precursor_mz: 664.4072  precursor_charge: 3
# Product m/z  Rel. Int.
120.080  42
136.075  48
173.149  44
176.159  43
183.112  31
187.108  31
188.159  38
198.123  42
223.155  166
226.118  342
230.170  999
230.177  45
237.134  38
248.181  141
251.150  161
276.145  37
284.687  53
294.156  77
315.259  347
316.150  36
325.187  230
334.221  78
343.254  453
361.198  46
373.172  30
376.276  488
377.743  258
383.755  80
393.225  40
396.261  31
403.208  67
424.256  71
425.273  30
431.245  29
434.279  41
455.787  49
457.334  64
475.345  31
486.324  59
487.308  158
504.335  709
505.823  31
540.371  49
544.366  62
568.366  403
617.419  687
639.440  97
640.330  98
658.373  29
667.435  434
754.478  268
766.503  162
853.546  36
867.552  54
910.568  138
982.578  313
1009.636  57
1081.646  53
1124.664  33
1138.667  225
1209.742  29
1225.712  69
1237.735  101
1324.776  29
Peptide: (tmt)-LPQVVTDVGVHLQK(tmt)
Chance of being right: 99%
Modified residues: a TMT 6/10/11-plex tag on the N-terminus and a TMT 6/10/11-plex tag on K14 | Theoretical neutral mass: 1990.1981 Da | Precursor mass error: +0.8 ppm | Explained intensity: 87% | Backbone bonds with an ion: 12 of 13 | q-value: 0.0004 | Taxon: Rattus norvegicus | Precursor neutral mass: 1990.200 Da | Residues whose order the peaks leave open: P2-Q3
Labelled peaks: [(230.170, "tag ion"), (504.335, "y2"), (617.419, "y3"), (376.276, "y1"), (343.254, "b1"), (667.435, "b4"), (568.366, "b3"), (315.259, "a1"), (226.118, "internal PQ"), (982.578, "b7"), (754.478, "y4"), (377.743, "y4²⁺"), (325.187, "internal PQV"), (1138.667, "b9"), (223.155, "internal HL-CO"), (766.503, "b5"), (251.150, "internal HL"), (487.308, "y2-NH3"), (910.568, "y6"), (1237.735, "b10"), (640.330, "internal PQVVTD"), (639.440, "a4"), (294.156, "internal GVH"), (424.256, "internal PQVV"), (1225.712, "y9"), (486.324, "y2-H2O"), (1009.636, "y7"), (867.552, "b6"), (1081.646, "b8"), (455.787, "y6²⁺"), (540.371, "a3"), (198.123, "internal PQ-CO"), (393.225, "internal VGVH"), (237.134, "internal VH"), (316.150, "internal VTD"), (853.546, "y5"), (1124.664, "y8"), (373.172, "internal TDVG"), (1324.776, "y10"), (1209.742, "a10")]

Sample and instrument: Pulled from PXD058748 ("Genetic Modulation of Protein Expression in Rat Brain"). Species of origin: Rattus norvegicus. The sample: material: whole brain. Digestion protease: trypsin. The mass spectrometer used was Orbitrap Fusion, with HCD as the fragmentation method.